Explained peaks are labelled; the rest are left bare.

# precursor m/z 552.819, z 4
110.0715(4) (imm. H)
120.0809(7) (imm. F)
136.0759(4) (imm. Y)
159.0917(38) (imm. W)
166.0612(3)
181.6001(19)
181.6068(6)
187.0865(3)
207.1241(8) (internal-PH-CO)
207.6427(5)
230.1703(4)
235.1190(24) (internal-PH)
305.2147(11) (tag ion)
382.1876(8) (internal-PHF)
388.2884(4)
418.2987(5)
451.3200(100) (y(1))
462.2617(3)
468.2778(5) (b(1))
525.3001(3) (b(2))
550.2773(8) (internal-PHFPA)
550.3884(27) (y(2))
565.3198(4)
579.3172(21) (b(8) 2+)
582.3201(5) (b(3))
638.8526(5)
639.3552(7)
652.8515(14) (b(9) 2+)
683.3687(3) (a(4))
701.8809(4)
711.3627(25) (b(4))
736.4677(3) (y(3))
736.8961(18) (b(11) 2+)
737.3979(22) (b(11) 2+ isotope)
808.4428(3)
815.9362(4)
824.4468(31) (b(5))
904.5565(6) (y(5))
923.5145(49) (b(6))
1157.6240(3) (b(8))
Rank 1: [+304.2071]-YGGELVPHFPAWVK[+304.2071]
Estimated confidence: confident
Also possible: none close
Modifications: a TMTpro tag on the N-terminus and a TMTpro tag on K14
Formula: C95[13C]14H160N20[15N]4O24
Calculated mass: 2207.2388 Da
Protein: Filamin-B (Flnb, Q80X90)
Protein positions: 1208-1221
Species: Mus musculus
Order not shown by the fragments: P7-H8, P10-A11

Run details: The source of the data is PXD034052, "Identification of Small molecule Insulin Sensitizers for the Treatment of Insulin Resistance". The analysed material came from Mus musculus. Sample details: multiplex: pooled TMTpro-16plex channels of mixed experimental conditions. The peptides come from proteins digested with trypsin. Spectra were recorded on Orbitrap Eclipse using HCD fragmentation.